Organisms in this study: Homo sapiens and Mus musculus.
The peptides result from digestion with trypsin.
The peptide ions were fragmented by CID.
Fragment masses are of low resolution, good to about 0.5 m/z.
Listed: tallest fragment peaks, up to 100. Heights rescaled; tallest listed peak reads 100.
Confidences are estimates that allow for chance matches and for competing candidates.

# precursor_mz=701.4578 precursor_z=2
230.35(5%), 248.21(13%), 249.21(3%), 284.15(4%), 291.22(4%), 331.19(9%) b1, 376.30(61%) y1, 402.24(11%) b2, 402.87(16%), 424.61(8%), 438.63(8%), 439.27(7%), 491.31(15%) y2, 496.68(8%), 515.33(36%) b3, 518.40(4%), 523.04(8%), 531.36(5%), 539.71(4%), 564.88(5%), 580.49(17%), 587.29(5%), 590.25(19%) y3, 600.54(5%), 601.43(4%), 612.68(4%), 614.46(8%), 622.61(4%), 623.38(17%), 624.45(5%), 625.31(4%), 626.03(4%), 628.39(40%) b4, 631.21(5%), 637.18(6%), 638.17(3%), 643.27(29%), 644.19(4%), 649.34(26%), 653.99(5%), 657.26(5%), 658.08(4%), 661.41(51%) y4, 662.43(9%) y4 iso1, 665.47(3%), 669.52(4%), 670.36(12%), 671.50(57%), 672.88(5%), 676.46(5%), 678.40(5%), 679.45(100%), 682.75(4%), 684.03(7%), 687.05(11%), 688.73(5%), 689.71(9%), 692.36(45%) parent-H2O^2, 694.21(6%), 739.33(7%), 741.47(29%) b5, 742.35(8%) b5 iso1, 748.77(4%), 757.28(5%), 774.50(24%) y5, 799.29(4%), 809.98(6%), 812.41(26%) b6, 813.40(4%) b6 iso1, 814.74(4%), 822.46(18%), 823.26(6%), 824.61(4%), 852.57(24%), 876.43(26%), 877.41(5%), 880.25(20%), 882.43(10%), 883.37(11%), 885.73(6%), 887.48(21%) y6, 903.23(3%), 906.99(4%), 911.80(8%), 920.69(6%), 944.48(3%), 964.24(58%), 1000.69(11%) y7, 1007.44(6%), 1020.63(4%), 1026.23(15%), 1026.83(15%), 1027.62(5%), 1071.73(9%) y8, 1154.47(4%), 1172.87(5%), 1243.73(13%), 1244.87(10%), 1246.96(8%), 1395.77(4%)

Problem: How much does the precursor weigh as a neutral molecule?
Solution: Neutral mass = 2 × (m/z − 1.00728) = 1400.901 Da.

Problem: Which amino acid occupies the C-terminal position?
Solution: Lysine (K).

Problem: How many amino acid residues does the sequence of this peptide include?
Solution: It has 9 residues.

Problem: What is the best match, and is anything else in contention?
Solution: [TMT6plex]-TALLIAVDK[TMT6plex] (99%)

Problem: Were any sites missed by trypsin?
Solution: It has none.